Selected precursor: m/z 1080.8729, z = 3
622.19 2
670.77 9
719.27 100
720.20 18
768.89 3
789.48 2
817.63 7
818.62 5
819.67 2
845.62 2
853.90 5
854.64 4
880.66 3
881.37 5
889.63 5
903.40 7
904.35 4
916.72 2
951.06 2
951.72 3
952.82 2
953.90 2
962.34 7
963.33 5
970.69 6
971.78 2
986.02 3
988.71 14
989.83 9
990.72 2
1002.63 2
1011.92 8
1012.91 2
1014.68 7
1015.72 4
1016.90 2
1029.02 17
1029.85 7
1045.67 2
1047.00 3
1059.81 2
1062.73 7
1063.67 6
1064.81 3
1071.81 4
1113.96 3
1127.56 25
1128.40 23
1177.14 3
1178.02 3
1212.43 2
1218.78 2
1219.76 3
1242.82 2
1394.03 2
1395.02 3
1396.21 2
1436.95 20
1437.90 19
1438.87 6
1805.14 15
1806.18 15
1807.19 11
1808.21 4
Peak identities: {"719.27": "y13++", "1127.56": "y20++", "1436.95": "y13+", "1437.90": "y13+ isotope", "1806.18": "b18+ isotope", "1805.14": "b18+", "988.71": "b11+", "989.83": "b11+ isotope", "670.77": "y12++", "1014.68": "y9-NH3+", "970.69": "b11-H2O+", "889.63": "b10+", "1015.72": "y9-NH3+ isotope", "951.72": "b19++", "622.19": "y11++", "971.78": "b11-H2O+ isotope", "1242.82": "y11+", "1212.43": "y22++"}
Possible peptides:
1. VLSSSGSEAAVPSVC[+71.0371]FLVPPPNQEAQEAVTR: 0.35
Neutral mass: 3239.597 Da

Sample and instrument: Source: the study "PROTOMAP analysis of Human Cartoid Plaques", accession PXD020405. This sample is of Homo sapiens origin. Peptides were produced with trypsin as the protease. Fragmentation by CID. Fragment masses are of low resolution, good to about 0.5 m/z.